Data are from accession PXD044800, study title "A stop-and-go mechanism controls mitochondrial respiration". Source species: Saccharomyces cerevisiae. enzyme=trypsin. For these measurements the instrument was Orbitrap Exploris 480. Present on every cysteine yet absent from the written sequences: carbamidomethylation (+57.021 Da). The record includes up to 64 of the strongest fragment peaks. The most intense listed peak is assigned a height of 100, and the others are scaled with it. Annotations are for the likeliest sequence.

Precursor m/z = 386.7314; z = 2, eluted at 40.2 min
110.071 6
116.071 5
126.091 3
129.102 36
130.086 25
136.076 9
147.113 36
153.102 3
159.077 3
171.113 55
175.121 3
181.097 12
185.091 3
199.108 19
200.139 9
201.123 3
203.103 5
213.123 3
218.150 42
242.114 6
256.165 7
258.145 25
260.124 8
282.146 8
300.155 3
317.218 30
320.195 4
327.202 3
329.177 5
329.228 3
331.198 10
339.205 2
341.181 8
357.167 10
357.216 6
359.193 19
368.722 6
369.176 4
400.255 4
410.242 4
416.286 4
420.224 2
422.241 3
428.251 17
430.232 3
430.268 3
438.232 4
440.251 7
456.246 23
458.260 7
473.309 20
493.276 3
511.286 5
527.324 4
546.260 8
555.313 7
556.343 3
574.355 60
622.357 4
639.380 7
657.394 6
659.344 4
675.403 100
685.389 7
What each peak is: 147.11 y1 +K, 218.15 y2 +A, 317.22 y3 +V, 416.29 y4 +V, 473.31 y5 +G, 574.36 y6 +T, 675.40 y7 +T, 199.11 b2 +PT, 300.16 b3 +T, 456.25 b5 +GV, 555.31 b6 +V, 129.10 y1-H2O, 130.09 y1-NH3, 200.14 y2-H2O, 201.12 y2-NH3, 556.34 y6-H2O, 657.39 y7-H2O, 181.10 b2-H2O, 282.15 b3-H2O, 438.23 b5-H2O, 171.11 a2, 428.25 a5, 159.08 internal TG, 185.09 internal TT-H2O, 203.10 internal TT, 242.11 internal TTG-H2O, 256.17 internal GVV, 258.15 internal TGV, 260.12 internal TTG, 327.20 internal GVVA, 357.22 internal TGVV, 359.19 internal TTGV
Candidate sequences:
  PTTGVVAK - confident
Modifications: none; Chemical formula: C34H61N9O11; Bond coverage: 7 of 7; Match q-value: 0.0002; Source protein: External NADH-ubiquinone oxidoreductase 1, mitochondrial (NDE1, P40215); Species: Saccharomyces cerevisiae; Order not fixed by the main ion series: none